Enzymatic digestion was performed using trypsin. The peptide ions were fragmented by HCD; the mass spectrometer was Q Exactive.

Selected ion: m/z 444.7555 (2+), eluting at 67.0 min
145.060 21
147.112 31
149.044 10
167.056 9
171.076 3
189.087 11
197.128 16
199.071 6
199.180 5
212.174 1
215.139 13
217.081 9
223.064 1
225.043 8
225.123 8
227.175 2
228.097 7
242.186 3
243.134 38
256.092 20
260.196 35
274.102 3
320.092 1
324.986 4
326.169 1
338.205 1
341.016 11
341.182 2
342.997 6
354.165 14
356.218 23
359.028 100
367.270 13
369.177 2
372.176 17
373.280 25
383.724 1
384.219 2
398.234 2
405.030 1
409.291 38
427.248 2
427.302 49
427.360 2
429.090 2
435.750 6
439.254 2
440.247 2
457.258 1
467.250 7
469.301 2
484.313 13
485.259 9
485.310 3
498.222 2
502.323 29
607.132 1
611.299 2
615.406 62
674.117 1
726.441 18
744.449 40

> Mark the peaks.
147.112 [y1], 260.196 [y2], 373.280 [y3], 502.323 [y4], 615.406 [y5], 744.449 [y6], 145.060 [b2], 274.102 [b3], 242.186 [y2-H2O], 484.313 [y4-H2O], 726.441 [y6-H2O], 256.092 [b3-H2O], 369.177 [b4-H2O], 498.222 [b5-H2O], 611.299 [b6-H2O], 435.750 [parent-H2O++], 338.205 [int LEL-H2O], 354.165 [int ELE-H2O], 356.218 [int LEL], 372.176 [int ELE], 469.301 [int LELL], 485.259 [int ELEL]

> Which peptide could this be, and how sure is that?
GSELELLK
Probability: 99%

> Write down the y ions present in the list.
y1, y2, y3, y4, y5 and y6.